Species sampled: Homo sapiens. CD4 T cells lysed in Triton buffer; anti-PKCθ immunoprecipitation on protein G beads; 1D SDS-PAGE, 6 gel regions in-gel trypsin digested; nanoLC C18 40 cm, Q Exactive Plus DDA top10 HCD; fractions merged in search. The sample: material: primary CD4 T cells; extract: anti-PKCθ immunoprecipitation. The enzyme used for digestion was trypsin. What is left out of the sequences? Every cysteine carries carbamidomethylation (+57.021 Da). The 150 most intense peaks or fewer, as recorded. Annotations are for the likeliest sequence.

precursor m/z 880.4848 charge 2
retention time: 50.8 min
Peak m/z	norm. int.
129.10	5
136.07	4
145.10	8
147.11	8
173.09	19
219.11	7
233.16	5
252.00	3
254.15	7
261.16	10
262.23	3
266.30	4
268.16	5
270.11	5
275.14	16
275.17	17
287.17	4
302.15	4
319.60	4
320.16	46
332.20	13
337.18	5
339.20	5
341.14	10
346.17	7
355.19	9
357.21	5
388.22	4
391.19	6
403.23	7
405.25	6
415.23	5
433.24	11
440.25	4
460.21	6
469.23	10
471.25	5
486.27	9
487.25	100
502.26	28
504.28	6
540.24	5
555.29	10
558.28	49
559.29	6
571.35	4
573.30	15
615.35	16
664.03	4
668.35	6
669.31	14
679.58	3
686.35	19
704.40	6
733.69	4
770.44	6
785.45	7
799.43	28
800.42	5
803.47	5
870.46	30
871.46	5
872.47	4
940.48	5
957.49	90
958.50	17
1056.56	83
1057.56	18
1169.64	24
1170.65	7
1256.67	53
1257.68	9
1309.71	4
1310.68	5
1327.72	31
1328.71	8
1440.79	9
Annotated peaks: 487.25 y5, 957.49 y10, 1056.56 y11, 1256.67 y13, 558.28 y6, 320.16 b3, 1327.72 y14, 870.46 y9, 799.43 y8, 1169.64 y12, 173.09 b2, 686.35 y7, 1057.56 y11 isotope, 958.50 y10 isotope, 275.17 y3, 573.30 b6-H2O, 669.31 y7-NH3, 332.20 int. AFL, 433.24 b4, 261.16 int. FL, 469.23 y5-H2O, 341.14 int. APDG, 1440.79 y15, 1257.68 y13 isotope, 486.27 b5-H2O, 145.10 a2, 147.11 y1, 403.23 int. AFLA, 1170.65 y12 isotope, 785.45 b8-H2O, 219.11 int. AF, 704.40 b7, 504.28 b5, 559.29 y6 isotope, 405.25 a4, 871.46 y9 isotope, 415.23 b4-H2O, 1310.68 y14-NH3, 129.10 y1-H2O, 270.11 int. PDG, 940.48 y10-NH3, 803.47 b8, 233.16 int. FL-CO, 1309.71 y14-H2O, 872.47 y9 2nd isotope, 302.15 b3-H2O
Matches:
1. TAFLASLVSALQAPDGAK	99%
Cleavages seen: 14 of 17
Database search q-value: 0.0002
Observed mass: 1758.955 Da
Order not shown by the fragments: T1-A2, P14-D15, G16-A17